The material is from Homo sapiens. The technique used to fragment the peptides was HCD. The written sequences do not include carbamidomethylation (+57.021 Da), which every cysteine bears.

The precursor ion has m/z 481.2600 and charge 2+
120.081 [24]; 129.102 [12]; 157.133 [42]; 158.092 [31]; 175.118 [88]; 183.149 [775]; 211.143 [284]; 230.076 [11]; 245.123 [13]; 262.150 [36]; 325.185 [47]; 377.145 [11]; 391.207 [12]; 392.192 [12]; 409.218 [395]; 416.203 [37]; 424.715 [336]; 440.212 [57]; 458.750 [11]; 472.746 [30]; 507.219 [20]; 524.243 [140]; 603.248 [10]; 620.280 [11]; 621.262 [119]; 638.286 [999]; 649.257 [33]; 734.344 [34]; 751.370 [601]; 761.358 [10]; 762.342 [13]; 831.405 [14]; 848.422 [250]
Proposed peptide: LPINDFSR, very likely, 90%
Mass error: +2.7 ppm | Protein's organism: Homo sapiens | Neutral mass: 960.505 Da | Order not shown by the fragments: none
Peak annotations: 175.118 = y1 +R | 262.150 = y2 +S | 409.218 = y3 +F | 524.243 = y4 +D | 638.286 = y5 +N | 751.370 = y6 +I | 848.422 = y7 +P | 424.715 = y7++ | 211.143 = b2 +LP | 158.092 = y1-NH3 | 245.123 = y2-NH3 | 391.207 = y3-H2O | 392.192 = y3-NH3 | 507.219 = y4-NH3 | 620.280 = y5-H2O | 621.262 = y5-NH3 | 734.344 = y6-NH3 | 416.203 = y7-NH3++ | 183.149 = a2 | 472.746 = prec-NH3++ | 230.076 = internal-ND | 325.185 = internal-PIN | 377.145 = internal-NDF | 440.212 = internal-PIND | 120.081 = imm F